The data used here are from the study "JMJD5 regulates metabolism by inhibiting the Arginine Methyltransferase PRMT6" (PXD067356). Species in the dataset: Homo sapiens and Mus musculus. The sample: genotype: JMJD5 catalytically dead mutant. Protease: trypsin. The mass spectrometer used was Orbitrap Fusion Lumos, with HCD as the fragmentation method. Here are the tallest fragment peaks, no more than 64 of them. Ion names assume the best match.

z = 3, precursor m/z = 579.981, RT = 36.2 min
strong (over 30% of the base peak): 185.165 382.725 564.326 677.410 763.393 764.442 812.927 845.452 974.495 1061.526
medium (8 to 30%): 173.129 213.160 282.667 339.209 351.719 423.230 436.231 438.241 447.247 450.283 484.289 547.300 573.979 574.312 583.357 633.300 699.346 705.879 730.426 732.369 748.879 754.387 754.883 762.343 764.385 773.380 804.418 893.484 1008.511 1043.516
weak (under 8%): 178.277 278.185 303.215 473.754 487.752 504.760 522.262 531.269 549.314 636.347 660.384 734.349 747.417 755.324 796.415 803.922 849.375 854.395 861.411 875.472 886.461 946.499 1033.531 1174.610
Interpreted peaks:
303.215 → y2 +RK
450.283 → y3 +F
564.326 → y4 +N
282.667 → y4++
677.410 → y5 +L
339.209 → y5++
764.442 → y6 +S
382.725 → y6++
893.484 → y7 +E
447.247 → y7++
1008.511 → y8 +D
504.760 → y8++
705.879 → y11++ +RVF
763.393 → y12++ +D
812.927 → y13++ +V
213.160 → b2 +LV
484.289 → b4 +DR
583.357 → b5 +V
730.426 → b6 +F
845.452 → b7 +D
423.230 → b7++
974.495 → b8 +E
487.752 → b8++
1061.526 → b9 +S
531.269 → b9++
1174.610 → b10 +L
796.415 → b13++ +NFR
547.300 → y4-NH3
660.384 → y5-NH3
747.417 → y6-NH3
875.472 → y7-H2O
438.241 → y7-H2O++
754.387 → y12-H2O++
754.883 → y12-NH3++
803.922 → y13-H2O++
804.418 → y13-NH3++
1043.516 → b9-H2O
522.262 → b9-H2O++
185.165 → a2
946.499 → a8
1033.531 → a9
573.979 → parent-H2O+++
574.312 → parent-NH3+++
Candidate: LVDRVFDESLNFRK
Confidence in the match: 0.99
Next best: none
Modified residues: none | Chemical formula: C78H124N22O23 | Theoretical neutral mass: 1736.9210 Da | Bond coverage: 13 of 13